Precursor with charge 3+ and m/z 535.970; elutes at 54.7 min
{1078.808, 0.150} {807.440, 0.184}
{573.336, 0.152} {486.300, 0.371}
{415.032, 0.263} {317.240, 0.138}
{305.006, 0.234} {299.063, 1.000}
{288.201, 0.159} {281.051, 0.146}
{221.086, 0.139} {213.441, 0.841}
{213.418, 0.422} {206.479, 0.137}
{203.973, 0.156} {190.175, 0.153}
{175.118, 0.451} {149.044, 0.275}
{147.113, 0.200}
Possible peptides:
#1 LEHLGGSLAELPTIR, 0.90
Chemical formula: C71H120N20O22; Calculated monoisotopic mass: 1604.8886 Da; Share of listed intensity explained: 21%; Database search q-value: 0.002
What each peak is: y1 at 175.118; y2 at 288.201; y4 at 486.300; b8 at 807.440

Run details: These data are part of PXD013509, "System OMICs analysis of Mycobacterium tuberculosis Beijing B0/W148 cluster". Sample: Mycobacterium tuberculosis. Sample details: material: cells; medium: Middlebrook 7H9 with OADC; extract: whole-cell lysate, in-gel trypsin digest. Enzyme used for proteolysis: trypsin. MS used: Q Exactive.